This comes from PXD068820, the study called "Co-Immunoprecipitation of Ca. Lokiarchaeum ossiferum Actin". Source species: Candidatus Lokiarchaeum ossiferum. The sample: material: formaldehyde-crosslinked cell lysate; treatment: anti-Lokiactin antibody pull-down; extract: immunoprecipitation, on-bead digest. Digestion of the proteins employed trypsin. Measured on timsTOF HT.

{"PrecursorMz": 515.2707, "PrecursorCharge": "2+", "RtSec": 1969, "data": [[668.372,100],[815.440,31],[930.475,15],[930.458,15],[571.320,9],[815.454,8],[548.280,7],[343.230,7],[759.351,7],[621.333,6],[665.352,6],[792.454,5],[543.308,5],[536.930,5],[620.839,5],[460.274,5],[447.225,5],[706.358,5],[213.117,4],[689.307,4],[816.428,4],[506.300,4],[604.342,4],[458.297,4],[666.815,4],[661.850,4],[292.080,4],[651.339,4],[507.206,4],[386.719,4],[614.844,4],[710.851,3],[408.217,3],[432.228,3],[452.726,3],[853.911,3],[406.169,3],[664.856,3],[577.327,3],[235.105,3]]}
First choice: VDFPNNPVK, probability 99%
Chemical formula: C47H72N12O14
Bond coverage: 5 of 8
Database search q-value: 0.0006
Protein: Bifunctional NAD(P)H-hydrate repair enzyme (nnrE, A0ABY6HX01)
Protein positions: 2-10
Taxon: Candidatus Lokiarchaeum
Residues whose order the peaks leave open: P7-K9
Peak identities:
343.230 → y(3)
408.217 → y(7)²⁺
571.320 → y(5)
651.339 → y(6)-NH3
668.372 → y(6)
815.440 → y(7)
930.475 → y(8)